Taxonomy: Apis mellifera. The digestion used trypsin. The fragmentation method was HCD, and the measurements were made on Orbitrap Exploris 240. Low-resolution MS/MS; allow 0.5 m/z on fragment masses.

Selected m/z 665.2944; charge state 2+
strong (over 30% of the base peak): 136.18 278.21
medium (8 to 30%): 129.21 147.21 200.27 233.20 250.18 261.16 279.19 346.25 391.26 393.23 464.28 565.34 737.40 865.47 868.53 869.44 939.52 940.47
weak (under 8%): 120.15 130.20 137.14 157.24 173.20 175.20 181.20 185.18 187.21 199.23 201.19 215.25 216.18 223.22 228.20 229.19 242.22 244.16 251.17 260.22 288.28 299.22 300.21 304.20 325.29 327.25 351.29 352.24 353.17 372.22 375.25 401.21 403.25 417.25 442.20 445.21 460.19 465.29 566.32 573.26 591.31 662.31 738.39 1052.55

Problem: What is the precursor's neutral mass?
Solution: Multiplying (m/z − 1.00728) by 2 gives a neutral mass of 1328.574 Da.

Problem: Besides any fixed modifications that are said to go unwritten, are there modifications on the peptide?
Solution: The answer is no.

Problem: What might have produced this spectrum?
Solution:
1. YNIAMGDTADMK (confident, 98%)

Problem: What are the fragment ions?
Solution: 129.21 y1-18; 147.21 y1; 250.18 a2; 261.16 b2-17 or y2-17; 278.21 y2 or b2; 375.25 y3-18; 391.26 b3; 393.23 y3; 445.21 b4-17; 464.28 y4; 565.34 y5; 566.32 y5 iso1; 662.31 y6-18; 737.40 y7; 738.39 y7 iso1; 868.53 y8; 869.44 y8 iso1; 939.52 y9; 940.47 y9 iso1

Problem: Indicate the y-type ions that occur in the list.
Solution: y1, y3, y4, y5, y7, y8 and y9.